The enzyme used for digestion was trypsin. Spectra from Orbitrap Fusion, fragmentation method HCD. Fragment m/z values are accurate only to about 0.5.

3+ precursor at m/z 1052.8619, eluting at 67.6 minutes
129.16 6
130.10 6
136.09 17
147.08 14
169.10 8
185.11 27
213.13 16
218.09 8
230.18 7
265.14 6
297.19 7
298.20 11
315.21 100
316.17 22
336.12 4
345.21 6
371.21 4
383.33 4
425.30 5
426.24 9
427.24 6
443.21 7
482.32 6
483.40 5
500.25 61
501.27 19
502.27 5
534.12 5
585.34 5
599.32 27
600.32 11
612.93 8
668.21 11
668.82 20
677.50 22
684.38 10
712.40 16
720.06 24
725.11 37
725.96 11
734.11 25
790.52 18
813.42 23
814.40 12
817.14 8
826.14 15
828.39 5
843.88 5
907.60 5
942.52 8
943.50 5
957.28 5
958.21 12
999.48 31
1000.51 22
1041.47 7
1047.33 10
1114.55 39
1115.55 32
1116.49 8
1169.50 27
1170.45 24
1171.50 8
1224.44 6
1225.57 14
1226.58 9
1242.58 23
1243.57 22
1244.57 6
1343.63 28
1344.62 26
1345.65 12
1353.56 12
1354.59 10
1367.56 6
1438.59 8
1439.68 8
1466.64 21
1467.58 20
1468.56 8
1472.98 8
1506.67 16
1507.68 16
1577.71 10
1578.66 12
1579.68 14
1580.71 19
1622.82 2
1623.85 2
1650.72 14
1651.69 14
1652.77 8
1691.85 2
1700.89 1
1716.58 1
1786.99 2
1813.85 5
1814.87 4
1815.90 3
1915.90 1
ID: VLEN(-17.03)AEGDRTTPSIIAYTQDGETLVGQPAK, toss-up
Measured neutral mass: 3155.564 Da
Explained peaks: y1 = 147.08; y2 = 218.09; y3 = 315.21; y4 = 443.21; y5 = 500.25; y6 = 599.32; y7 = 712.40; y8 = 813.42; y9 = 942.52; y10 = 999.48; y11 = 1114.55; y12 = 1242.58; y13 = 1343.63; y14 = 1506.67; y15 = 1577.71; y28++ = 1472.98; b2 = 213.13; b11 = 1169.50; b11++ = 585.34; b13 = 1353.56; b13++ = 677.50; b14 = 1466.64; b14++ = 734.11; b15 = 1579.68; b15++ = 790.52; b16 = 1650.72; b16++ = 826.14; b17 = 1813.85; b17++ = 907.60; b18++ = 958.21; y1-H2O = 129.16; y1-NH3 = 130.10; y3-H2O = 297.19; y3-NH3 = 298.20; y4-H2O = 425.30; y4-NH3 = 426.24; y12-NH3 = 1225.57; a2 = 185.11; imm(Y) = 136.09; y5 13C = 501.27; y6 13C = 600.32; y8 13C = 814.40; y9 13C = 943.50; y10 13C = 1000.51; y11 13C = 1115.55; b11 13C = 1170.45; y12-NH3 13C = 1226.58; y12 13C = 1243.57; y13 13C = 1344.62; b13 13C = 1354.59; b14 13C = 1467.58; y14 13C = 1507.68; b16 13C = 1651.69; b17 13C = 1814.87